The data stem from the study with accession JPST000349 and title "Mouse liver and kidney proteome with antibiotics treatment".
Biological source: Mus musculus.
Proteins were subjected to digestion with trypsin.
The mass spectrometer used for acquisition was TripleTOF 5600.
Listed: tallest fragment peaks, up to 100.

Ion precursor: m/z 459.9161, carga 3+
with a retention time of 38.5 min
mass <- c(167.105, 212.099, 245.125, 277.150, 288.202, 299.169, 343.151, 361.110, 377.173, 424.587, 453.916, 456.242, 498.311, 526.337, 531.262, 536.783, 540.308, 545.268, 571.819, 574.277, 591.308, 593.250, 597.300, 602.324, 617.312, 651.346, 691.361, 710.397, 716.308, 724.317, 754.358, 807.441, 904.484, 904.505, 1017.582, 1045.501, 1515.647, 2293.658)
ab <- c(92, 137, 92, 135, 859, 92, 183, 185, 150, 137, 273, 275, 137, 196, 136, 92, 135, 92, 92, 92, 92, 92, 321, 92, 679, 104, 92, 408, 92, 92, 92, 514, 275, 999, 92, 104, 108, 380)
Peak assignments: y2 +LR at 288.202, y5 +GHD at 597.300, y6 +L at 710.397, y7 +P at 807.441, y8 +P at 904.505, y9 +I at 1017.582, b11^2 at 602.324, b2-18 at 212.099, precursor-18^3 at 453.916
Best hit: QTMIPPLGHDLR, near certain
Modifications: none | Calculated monoisotopic mass: 1376.7235 Da | Mass error: +2.2 ppm | Cleavages seen: 7 of 11 | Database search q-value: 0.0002 | Protein: Peroxisomal succinyl-coenzyme A thioesterase (Acot4, Q8BWN8)